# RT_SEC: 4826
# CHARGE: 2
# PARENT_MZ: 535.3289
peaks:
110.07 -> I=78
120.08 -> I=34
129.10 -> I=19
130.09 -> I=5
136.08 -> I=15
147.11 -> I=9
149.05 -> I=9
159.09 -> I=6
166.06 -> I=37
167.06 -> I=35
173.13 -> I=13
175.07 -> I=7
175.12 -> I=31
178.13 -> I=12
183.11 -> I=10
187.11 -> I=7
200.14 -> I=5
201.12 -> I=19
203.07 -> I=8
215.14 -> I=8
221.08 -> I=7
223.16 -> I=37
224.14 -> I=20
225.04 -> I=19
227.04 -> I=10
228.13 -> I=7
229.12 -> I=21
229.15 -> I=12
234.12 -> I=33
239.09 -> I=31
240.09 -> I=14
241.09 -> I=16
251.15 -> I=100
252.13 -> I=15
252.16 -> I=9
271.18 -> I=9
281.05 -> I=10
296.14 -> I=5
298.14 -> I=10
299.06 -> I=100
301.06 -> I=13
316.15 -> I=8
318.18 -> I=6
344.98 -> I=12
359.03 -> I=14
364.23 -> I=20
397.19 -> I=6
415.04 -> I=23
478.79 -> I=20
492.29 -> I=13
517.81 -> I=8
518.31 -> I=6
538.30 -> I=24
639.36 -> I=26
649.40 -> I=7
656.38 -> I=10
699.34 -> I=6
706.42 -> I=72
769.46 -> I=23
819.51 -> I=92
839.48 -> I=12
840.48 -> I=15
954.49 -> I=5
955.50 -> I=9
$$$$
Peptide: LHLGFLTIR
Confidence: 0.99
Other possibilities: none in contention
PTMs: none
Theoretical neutral mass: 1068.6444 Da
Matched intensity: 39%
Cleavages seen: 5 of 8
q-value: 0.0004
Source protein: Putative RNA-binding protein Alsin2 (Alsin2, Q9VVI1)
Taxon: Drosophila melanogaster
Precursor neutral mass: 1068.643 Da
Annotation: 175.12 = y(1) | 649.40 = y(5) | 706.42 = y(6) | 819.51 = y(7) | 478.79 = y(8)(2+) | 251.15 = b(2) | 364.23 = b(3) | 271.18 = y(2)-17 | 223.16 = a(2) | 318.18 = int. LGF | 110.07 = imm. H | 120.08 = imm. F

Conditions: In terms of species, the sample is from Drosophila melanogaster. Proteolysis: trypsin. Peptides were fragmented with HCD and the spectra were recorded on Q Exactive.